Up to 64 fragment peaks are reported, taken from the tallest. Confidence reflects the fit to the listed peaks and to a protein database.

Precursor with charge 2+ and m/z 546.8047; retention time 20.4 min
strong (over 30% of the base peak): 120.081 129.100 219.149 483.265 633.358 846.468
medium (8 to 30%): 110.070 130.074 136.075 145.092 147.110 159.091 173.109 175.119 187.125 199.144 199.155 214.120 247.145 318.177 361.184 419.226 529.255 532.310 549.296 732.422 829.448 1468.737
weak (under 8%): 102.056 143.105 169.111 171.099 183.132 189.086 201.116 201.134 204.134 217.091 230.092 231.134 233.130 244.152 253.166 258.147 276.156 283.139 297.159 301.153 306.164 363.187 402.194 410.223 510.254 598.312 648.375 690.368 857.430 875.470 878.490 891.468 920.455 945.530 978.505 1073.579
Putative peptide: FVNVTLTNGK (high, 99%)
Chemical formula: C49H81N13O15
Matched intensity: 49%
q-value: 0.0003
Precursor neutral mass: 1091.595 Da
Order not shown by the fragments: none
What each peak is:
mz,ion
120.081,imm(F)
219.149,a2
846.468,y8
633.358,y6
147.110,y1
419.226,y4
247.145,b2
361.184,b3
732.422,y7
829.448,y8-NH3
532.310,y5
318.177,y3
214.120,int. VN
204.134,y2
945.530,y9
402.194,y4-NH3
301.153,y3-NH3
258.147,y5-NH3^2+

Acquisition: Proteolysis: trypsin.